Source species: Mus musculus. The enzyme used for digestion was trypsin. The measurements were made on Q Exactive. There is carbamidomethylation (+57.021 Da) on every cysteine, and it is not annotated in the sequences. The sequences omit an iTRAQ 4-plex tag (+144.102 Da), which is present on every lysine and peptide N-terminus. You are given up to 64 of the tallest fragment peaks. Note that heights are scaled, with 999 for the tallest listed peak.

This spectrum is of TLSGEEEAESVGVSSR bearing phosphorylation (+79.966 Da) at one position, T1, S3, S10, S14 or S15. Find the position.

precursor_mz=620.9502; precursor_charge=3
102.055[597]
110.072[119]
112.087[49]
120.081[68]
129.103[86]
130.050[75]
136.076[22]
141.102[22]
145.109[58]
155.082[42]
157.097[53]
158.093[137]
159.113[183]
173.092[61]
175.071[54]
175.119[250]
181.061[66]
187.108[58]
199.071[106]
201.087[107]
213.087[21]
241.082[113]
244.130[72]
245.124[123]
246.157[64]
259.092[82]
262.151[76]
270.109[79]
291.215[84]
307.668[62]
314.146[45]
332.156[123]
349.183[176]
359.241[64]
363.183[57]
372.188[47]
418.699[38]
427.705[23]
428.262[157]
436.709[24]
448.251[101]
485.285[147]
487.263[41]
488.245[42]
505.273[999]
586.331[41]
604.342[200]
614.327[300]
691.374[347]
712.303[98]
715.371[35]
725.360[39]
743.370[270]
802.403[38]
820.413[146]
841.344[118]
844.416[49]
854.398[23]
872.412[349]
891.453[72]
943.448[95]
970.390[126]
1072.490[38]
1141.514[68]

Answer: S3 (TLS(+79.97)GEEEAESVGVSSR). b1 at 246.157 and b2 at 359.241 can be matched with the modification on S3, but not with it on T1. The ions y7 at 691.374, y8 at 820.413 and b7 at 970.390 fit S3 and not S10. Agreement with y5 at 505.273, y6 at 604.342 and y7 at 691.374 is found for S3 but not for S14.

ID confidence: high
Assignments: 102.055 = imm. E, 112.087 = imm. R-NH3, 129.103 = internal VG-CO, 145.109 = whole tag, 157.097 = internal VG, 158.093 = y1-NH3, 159.113 = internal SV-CO, 173.092 = internal EA-CO, 175.071 = internal SS, 175.119 = y1, 187.108 = internal SV, 201.087 = internal EA, 241.082 = internal EE-H2O, 244.130 = internal SVG, 245.124 = y2-NH3, 246.157 = b1, 259.092 = internal EE, 262.151 = y2, 332.156 = y3-NH3, 349.183 = y3, 359.241 = b2, 428.262 = b3-H3PO4, 448.251 = y4, 485.285 = b4-H3PO4, 487.263 = y5-H2O, 488.245 = y5-NH3, 505.273 = y5, 586.331 = y6-H2O, 604.342 = y6, 614.327 = b5-H3PO4, 691.374 = y7, 712.303 = b5, 743.370 = b6-H3PO4, 802.403 = y8-H2O, 820.413 = y8, 841.344 = b6, 872.412 = b7-H3PO4, 891.453 = y9, 943.448 = b8-H3PO4, 970.390 = b7, 1072.490 = b9-H3PO4